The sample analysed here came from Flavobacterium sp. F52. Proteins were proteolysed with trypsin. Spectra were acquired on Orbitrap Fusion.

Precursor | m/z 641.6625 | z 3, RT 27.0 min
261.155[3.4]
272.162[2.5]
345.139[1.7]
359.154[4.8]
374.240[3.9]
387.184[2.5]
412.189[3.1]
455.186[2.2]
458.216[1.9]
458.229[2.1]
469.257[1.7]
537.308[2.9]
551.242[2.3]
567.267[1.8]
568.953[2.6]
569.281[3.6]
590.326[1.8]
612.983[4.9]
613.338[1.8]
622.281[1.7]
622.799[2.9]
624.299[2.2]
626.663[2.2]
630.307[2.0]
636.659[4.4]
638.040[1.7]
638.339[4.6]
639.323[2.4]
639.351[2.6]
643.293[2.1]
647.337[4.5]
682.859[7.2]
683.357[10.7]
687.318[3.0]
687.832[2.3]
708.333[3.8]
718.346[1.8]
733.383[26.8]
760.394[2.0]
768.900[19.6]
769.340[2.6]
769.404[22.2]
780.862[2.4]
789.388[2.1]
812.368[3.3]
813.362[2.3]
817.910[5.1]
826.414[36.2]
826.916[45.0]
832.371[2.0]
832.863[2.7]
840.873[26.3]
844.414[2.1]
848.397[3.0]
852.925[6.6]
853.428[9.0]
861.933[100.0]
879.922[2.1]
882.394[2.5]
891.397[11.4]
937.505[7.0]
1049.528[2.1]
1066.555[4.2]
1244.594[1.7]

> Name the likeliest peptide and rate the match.
1. SLADATANLEGNKTYLNK - 0.99

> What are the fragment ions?
261.155 → y2
272.162 → b3
359.154 → internal ADAT
374.240 → y3
387.184 → b4
458.229 → b5
469.257 → y8^2+
537.308 → y4
590.326 → y10^2+
630.307 → b7
638.339 → y5
647.337 → y11^2+
682.859 → y12^2+
683.357 → y12^2+ M+1
733.383 → y13^2+
760.394 → y14-NH3^2+
768.900 → y14^2+
769.404 → y14^2+ M+1
817.910 → y15-NH3^2+
826.414 → y15^2+
826.916 → y15^2+ M+1
852.925 → y16-H2O^2+
853.428 → y16-NH3^2+
861.933 → y16^2+
879.922 → b17-H2O^2+
937.505 → y8
1049.528 → y9-NH3
1066.555 → y9